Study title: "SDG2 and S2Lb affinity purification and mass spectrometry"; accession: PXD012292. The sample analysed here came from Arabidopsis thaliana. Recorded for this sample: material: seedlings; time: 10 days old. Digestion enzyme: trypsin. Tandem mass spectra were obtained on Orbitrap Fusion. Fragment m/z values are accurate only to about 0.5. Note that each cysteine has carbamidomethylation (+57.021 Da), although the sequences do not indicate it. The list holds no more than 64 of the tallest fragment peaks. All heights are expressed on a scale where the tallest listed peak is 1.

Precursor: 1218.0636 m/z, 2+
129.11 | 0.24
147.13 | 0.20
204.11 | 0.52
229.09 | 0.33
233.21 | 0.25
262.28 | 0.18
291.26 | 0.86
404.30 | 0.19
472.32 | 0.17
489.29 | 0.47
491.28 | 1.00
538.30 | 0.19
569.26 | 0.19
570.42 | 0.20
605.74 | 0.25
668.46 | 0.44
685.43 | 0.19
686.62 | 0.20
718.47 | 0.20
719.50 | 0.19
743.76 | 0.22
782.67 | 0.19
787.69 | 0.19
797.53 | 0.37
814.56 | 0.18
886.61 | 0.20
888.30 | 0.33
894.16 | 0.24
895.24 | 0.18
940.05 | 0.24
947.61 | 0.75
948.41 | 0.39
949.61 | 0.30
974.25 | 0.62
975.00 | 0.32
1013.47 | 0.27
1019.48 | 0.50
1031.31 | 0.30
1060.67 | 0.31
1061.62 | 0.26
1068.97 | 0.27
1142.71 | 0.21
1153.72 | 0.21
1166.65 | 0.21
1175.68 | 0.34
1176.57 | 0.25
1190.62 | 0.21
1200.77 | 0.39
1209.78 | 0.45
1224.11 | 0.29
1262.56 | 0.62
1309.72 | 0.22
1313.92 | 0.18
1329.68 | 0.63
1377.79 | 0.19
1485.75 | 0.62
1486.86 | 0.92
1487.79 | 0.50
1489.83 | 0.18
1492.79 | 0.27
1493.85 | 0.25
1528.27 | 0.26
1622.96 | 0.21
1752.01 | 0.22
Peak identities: 147.13 y1, 204.11 y2, 291.26 y3, 404.30 y4, 491.28 y5, 718.47 y7, 947.61 y9, 1060.67 y10, 1175.68 y11, 1262.56 y12, 1377.79 y13, 1492.79 y14, 974.25 y18^2+, 1031.31 y19^2+, 489.29 b4, 685.43 b6, 814.56 b7, 129.11 y1-18, 472.32 b4-17, 569.26 b5-17, 668.46 b6-17, 797.53 b7-17, 233.21 a2, 948.41 y9 13C, 1176.57 y11 13C, 1493.85 y14 13C
Best hit: LFNNPVEEDDSDINDNISISGK
Match confidence: 99%
Elemental formula: C102H159N27O42
Calculated monoisotopic mass: 2434.1136 Da
Precursor mass error: -0.4 ppm
Stretches of unproven order: L1-N3, P5-V6, N14-D15, N16-I17